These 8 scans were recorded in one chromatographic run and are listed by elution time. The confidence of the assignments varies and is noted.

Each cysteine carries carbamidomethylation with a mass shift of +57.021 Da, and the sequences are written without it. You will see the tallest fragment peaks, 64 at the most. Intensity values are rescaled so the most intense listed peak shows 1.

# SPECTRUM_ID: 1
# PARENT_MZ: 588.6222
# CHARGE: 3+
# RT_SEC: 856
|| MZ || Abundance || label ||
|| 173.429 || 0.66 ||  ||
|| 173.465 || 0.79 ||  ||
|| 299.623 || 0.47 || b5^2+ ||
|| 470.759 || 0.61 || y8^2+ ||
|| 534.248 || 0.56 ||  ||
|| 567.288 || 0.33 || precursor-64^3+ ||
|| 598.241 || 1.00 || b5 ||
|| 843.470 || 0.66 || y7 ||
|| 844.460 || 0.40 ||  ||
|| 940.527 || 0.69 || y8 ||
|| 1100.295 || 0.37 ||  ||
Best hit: HM(+15.99)QANPEPPKKNNDK
Probability correct: 0.60
Other contenders: nothing close

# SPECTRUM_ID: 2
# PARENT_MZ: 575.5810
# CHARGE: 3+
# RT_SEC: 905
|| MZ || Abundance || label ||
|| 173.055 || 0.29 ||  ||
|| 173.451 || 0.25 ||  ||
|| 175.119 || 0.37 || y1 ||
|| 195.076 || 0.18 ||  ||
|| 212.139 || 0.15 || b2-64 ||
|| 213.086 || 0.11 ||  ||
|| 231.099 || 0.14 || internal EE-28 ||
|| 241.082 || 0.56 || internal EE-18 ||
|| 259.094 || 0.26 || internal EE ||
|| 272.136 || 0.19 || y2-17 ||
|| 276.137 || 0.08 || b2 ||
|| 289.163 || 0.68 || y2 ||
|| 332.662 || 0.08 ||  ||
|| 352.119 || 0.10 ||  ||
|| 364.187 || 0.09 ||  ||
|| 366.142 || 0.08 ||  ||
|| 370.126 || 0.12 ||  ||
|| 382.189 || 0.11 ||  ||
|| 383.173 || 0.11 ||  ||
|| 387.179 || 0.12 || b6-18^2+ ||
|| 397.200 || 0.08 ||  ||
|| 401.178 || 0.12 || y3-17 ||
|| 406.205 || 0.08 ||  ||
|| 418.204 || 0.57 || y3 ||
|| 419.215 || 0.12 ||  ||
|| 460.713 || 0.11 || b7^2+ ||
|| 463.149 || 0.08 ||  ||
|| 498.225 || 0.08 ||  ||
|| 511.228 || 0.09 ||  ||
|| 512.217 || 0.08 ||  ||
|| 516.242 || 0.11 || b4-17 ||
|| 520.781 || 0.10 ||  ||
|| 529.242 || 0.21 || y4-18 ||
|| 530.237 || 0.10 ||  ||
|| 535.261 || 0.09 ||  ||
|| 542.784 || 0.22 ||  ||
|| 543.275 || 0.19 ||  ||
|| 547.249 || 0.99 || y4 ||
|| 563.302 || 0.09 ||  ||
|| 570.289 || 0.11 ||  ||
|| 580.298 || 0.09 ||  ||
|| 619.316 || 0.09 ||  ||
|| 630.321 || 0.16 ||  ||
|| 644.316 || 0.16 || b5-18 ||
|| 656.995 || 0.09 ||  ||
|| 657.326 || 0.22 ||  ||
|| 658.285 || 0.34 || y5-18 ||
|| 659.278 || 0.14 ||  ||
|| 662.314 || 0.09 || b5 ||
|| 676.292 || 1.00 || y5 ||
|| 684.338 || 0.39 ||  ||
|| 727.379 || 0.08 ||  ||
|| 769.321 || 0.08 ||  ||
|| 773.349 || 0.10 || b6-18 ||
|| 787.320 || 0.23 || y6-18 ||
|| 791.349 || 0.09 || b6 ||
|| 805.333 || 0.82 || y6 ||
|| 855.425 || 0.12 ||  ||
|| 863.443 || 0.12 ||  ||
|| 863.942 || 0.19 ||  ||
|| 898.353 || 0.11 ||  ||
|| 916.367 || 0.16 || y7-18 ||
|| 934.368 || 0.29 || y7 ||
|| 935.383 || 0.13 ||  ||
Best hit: M(+15.99)KKEEEEEEEENR
Probability correct: 0.99
Other contenders: nothing close

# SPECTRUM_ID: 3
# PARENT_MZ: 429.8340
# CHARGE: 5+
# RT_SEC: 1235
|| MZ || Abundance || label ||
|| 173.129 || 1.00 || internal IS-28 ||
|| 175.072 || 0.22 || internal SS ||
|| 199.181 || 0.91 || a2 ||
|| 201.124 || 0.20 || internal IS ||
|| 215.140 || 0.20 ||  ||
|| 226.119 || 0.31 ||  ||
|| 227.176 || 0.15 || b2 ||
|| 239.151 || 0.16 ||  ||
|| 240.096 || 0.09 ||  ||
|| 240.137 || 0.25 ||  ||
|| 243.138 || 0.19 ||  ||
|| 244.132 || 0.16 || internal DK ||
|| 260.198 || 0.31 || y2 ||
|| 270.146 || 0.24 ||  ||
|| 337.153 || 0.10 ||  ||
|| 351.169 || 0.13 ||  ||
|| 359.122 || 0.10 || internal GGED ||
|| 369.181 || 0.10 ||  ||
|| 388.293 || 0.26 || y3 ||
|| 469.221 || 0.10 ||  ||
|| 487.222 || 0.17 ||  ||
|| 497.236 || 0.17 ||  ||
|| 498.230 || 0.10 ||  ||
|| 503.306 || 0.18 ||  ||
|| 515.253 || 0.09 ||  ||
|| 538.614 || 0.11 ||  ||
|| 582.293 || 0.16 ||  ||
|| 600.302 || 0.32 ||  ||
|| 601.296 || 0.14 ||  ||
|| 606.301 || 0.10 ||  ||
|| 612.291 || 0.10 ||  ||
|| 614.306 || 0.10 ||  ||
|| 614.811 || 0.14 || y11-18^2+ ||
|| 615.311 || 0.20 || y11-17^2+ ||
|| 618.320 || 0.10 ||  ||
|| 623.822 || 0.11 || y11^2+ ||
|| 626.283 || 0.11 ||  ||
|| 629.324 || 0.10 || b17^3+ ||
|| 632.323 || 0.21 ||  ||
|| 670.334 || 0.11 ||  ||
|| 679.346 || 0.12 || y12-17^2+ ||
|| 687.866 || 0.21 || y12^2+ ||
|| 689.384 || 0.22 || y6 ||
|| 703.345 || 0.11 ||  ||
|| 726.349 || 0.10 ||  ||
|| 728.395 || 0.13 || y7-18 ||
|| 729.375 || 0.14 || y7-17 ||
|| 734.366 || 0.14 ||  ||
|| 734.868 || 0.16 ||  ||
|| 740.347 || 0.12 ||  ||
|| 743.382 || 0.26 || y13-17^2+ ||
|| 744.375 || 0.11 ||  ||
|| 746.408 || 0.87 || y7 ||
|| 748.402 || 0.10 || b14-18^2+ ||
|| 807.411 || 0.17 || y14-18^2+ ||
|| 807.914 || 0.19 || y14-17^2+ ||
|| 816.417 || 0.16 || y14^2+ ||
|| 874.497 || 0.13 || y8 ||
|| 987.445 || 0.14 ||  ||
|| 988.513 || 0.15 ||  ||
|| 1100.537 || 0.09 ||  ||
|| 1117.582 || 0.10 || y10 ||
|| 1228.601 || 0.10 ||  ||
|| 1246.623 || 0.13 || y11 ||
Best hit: IISSIEQKEENKGGEDKLK
Probability correct: 0.99
Other contenders: nothing close

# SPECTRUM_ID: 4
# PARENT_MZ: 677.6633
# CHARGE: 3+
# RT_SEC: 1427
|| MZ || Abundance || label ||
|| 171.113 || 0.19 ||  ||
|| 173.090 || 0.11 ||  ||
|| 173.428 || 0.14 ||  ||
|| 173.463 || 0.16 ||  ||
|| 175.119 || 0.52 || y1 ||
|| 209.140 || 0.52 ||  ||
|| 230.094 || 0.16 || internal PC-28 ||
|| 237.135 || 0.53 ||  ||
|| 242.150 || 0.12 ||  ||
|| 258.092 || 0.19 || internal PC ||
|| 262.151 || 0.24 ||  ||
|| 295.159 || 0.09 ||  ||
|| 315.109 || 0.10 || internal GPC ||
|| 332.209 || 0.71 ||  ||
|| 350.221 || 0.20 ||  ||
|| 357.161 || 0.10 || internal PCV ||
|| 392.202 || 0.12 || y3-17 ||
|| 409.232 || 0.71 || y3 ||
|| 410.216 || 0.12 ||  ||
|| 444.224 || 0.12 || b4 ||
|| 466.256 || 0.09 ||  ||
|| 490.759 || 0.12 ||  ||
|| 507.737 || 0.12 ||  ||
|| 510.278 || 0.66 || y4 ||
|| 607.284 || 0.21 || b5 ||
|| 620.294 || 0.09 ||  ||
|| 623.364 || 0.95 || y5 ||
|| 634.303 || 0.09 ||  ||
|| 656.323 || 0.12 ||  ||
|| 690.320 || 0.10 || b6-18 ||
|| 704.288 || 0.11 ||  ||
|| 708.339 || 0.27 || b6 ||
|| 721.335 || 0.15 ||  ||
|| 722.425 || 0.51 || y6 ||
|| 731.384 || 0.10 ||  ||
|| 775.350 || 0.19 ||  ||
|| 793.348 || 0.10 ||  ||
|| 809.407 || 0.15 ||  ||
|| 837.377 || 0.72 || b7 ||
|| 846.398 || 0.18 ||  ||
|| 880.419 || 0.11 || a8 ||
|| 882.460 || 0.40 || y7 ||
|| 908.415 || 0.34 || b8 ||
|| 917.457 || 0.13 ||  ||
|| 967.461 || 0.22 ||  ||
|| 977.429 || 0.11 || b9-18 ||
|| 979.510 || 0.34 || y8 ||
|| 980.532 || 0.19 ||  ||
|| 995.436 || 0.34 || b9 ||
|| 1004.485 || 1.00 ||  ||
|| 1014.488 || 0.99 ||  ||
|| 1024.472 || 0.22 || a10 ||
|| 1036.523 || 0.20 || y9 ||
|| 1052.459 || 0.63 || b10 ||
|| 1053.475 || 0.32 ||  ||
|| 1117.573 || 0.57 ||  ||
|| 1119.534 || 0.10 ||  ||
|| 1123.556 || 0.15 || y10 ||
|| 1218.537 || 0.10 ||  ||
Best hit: SRAEYTEASGPCVLTPHR
Probability correct: 0.99
Other contenders: nothing close

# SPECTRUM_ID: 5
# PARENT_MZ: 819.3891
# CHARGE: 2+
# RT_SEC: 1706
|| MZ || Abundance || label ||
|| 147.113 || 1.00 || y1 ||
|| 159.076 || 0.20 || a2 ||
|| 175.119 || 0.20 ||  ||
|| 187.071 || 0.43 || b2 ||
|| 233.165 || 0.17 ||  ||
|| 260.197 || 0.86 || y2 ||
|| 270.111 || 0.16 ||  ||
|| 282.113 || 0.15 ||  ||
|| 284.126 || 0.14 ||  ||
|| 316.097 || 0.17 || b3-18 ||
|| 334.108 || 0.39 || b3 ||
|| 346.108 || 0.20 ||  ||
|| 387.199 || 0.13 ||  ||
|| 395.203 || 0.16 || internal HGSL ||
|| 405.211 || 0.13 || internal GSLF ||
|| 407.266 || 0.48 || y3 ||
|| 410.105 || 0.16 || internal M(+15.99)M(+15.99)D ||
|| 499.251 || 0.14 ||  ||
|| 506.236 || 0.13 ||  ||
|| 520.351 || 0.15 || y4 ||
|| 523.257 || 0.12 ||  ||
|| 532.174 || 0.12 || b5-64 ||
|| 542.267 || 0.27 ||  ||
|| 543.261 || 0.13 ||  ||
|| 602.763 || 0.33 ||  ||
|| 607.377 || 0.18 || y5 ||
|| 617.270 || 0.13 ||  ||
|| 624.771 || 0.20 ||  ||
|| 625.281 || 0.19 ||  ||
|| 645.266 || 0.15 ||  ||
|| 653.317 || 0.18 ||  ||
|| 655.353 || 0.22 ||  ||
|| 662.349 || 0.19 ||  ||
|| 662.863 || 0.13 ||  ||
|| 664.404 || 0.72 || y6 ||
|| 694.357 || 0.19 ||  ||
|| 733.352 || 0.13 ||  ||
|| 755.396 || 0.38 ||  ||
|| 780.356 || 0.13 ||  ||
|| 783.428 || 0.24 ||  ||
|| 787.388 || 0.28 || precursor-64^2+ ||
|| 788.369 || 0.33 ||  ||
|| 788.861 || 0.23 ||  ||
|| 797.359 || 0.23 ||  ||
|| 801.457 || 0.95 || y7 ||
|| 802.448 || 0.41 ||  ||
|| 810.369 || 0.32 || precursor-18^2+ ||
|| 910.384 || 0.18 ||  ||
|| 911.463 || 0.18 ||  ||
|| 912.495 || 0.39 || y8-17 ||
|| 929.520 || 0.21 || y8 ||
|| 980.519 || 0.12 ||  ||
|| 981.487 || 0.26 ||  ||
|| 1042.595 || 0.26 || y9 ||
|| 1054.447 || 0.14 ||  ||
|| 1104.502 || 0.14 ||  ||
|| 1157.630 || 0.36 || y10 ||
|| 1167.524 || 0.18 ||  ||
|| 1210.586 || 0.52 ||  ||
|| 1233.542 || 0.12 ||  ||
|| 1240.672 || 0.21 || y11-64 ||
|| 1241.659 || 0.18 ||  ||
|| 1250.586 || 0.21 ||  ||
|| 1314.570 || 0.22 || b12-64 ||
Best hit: GEM(+15.99)M(+15.99)DLQHGSLFLK
Probability correct: 0.99
Other contenders: nothing close

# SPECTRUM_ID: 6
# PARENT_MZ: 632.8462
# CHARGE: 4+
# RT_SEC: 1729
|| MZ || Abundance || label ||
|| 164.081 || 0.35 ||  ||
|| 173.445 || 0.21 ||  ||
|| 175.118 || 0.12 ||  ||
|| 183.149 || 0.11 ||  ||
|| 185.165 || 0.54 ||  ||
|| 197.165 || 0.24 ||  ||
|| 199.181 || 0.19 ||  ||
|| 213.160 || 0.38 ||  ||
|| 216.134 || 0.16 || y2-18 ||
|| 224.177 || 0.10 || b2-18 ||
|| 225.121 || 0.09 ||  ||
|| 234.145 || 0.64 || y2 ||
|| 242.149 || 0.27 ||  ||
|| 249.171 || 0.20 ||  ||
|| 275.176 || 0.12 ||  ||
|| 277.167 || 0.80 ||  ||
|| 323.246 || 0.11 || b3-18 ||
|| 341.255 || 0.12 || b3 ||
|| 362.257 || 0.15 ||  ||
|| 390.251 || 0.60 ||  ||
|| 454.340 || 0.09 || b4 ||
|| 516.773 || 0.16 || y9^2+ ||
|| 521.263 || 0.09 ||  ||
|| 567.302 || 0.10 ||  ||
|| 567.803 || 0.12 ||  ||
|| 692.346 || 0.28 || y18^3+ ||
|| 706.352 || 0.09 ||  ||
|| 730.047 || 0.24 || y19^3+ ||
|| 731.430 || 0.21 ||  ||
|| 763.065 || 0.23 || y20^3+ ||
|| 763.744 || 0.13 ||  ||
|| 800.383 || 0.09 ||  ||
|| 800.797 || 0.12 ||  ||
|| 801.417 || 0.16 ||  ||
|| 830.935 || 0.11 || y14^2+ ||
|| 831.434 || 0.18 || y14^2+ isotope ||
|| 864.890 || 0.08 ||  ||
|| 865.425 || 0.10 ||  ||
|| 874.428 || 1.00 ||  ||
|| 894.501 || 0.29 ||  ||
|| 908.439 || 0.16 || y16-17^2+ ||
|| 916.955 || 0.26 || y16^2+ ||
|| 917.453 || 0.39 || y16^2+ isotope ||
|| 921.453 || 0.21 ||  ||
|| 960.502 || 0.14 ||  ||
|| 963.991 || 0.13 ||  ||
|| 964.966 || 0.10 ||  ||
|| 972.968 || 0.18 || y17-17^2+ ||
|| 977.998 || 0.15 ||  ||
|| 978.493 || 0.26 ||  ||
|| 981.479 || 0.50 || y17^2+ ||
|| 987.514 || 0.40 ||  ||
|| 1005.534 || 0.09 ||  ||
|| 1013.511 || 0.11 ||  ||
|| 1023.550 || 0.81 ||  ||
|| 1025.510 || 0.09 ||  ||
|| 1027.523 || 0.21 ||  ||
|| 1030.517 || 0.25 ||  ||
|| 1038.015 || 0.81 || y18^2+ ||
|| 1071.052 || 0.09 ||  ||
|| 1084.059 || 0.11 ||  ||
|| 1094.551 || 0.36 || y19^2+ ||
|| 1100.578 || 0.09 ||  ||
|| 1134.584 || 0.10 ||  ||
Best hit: KLVIIEGDLERTEERAELAESK
Probability correct: 0.90
Other contenders: nothing close

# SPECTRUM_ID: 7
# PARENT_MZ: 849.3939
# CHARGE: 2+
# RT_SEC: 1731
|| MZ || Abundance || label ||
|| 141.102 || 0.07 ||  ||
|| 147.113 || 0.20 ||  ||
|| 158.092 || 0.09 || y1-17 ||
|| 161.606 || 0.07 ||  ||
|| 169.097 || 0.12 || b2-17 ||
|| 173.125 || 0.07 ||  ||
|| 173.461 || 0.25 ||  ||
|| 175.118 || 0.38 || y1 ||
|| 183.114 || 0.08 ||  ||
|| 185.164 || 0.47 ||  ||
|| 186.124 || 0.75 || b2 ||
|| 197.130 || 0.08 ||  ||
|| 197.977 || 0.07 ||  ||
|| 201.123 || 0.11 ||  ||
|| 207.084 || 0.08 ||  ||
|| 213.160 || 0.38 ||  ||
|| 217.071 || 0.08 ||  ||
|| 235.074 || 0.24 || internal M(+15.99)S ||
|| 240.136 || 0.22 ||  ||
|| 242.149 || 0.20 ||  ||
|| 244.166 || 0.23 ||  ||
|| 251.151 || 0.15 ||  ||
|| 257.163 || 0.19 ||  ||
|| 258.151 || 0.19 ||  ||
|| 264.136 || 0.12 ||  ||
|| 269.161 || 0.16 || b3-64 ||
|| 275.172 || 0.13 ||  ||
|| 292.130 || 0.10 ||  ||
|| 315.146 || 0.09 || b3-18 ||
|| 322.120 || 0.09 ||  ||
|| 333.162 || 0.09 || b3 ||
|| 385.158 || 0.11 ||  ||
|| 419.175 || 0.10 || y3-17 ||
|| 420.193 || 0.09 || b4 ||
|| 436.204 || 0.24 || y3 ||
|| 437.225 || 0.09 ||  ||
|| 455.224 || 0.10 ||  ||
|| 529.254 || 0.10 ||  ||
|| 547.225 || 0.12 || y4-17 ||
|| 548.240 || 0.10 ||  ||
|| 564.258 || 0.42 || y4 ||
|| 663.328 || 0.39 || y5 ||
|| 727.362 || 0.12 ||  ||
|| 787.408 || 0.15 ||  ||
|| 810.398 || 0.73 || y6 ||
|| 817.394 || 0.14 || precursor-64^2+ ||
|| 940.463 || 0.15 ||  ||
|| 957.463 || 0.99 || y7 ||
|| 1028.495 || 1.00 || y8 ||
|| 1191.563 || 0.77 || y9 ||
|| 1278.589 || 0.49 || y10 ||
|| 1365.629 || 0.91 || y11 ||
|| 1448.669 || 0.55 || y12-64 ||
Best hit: GKM(+15.99)SSYAFFVQTCR
Probability correct: 0.99
Other contenders: nothing close

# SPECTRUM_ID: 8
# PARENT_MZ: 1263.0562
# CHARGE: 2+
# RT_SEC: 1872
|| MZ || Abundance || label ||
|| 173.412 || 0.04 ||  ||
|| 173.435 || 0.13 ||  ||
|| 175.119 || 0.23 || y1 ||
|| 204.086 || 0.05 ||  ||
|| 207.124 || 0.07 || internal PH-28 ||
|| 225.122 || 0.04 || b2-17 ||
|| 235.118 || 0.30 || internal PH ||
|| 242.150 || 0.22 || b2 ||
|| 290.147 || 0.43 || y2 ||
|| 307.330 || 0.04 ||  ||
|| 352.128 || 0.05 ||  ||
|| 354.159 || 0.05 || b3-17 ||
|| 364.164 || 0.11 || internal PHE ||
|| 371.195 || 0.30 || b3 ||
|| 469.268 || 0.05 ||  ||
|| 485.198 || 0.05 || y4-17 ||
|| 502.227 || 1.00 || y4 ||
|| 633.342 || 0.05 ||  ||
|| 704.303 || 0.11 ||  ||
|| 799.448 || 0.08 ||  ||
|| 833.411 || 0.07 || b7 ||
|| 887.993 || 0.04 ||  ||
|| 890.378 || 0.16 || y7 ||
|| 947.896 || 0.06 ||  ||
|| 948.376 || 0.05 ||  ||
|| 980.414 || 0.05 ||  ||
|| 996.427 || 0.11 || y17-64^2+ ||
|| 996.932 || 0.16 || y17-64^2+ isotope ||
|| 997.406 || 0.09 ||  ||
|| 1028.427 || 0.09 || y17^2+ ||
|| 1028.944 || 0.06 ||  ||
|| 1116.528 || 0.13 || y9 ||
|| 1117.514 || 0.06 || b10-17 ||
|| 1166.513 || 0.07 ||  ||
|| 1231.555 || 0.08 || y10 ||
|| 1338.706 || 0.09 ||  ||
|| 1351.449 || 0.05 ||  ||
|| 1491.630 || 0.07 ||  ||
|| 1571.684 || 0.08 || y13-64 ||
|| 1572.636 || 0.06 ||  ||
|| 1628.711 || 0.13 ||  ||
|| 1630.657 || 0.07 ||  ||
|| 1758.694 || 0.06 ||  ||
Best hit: LQEVPHEGPM(+15.99)CDLLWSDPDDR
Probability correct: 0.99
Other contenders: nothing close

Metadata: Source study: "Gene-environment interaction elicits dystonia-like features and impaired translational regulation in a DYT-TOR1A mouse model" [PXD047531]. This one is from Mus musculus. Conditions of this sample: material: cerebral cortex; treatment: naive (no nerve injury); fraction: 5. Protease for the digest: trypsin. The peptide ions were fragmented by HCD; the mass spectrometer was Orbitrap Fusion.